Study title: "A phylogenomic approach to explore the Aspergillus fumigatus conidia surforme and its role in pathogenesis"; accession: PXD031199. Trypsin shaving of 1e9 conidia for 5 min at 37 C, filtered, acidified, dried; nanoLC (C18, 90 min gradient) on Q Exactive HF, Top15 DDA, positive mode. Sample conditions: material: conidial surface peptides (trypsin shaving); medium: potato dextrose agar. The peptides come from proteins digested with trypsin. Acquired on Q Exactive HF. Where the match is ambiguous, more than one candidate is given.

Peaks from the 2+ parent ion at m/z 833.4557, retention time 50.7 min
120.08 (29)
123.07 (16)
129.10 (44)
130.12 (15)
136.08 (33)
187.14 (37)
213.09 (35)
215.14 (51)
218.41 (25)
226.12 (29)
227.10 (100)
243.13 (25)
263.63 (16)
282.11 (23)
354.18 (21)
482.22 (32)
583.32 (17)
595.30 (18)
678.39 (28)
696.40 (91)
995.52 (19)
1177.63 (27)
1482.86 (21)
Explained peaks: 227.10 (y(2)-H2O); 696.40 (b(7)); 215.14 (int(TL)); 187.14 (int(TL-CO)); 213.09 (int(PD)); 226.12 (b(3)); 678.39 (b(7)-H2O); 1177.63 (b(12)-H2O); 243.13 (int(IE)); 354.18 (b(4)); 995.52 (b(10)); 583.32 (b(6))
Best match: AGPQKTLPDSVTIIEP
Conf.: 90%
Modifications: none
Chemical formula: C74H124N18O25
Error: -1.0 ppm
Explained intensity: 64%
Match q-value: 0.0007
Measured neutral mass: 1664.897 Da
Cleavage: one end was not made by the enzyme
Residues the ladder does not order: A1-P3, K5-T6, P8-S10, V11-P16